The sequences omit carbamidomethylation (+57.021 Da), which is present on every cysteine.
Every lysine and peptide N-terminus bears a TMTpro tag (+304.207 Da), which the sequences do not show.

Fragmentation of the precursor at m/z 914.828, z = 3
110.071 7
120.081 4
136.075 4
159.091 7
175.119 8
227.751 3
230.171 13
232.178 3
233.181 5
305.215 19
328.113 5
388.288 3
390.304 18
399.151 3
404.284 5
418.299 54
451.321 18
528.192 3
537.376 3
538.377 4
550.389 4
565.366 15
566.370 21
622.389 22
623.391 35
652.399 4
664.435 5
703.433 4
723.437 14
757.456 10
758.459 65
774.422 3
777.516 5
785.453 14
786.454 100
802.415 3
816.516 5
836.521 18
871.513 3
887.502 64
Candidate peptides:
- VTFALPDDAETEDTGVLNVK, probability 0.90
PTMs: only the fixed ones
Chemical formula: C109[13C]14H198N24[15N]4O41
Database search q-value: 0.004
Protein: U3 small nucleolar ribonucleoprotein protein MPP10 (MPHOSPH10, O00566)
Location: 331-350
Organism: Homo sapiens
Peaks accounted for: 305.215 (cleaved tag) | 836.521 (b5+) | 451.321 (y1+) | 723.437 (b4+) | 777.516 (y4+) | 664.435 (y3+) | 404.284 (b1+) | 120.081 (F immonium) | 652.399 (b3+) | 550.389 (y2+)

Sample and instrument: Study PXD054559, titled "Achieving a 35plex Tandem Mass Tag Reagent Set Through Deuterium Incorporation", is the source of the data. The sample derives from Homo sapiens. Cleavage enzyme: trypsin. The spectra were recorded with HCD fragmentation.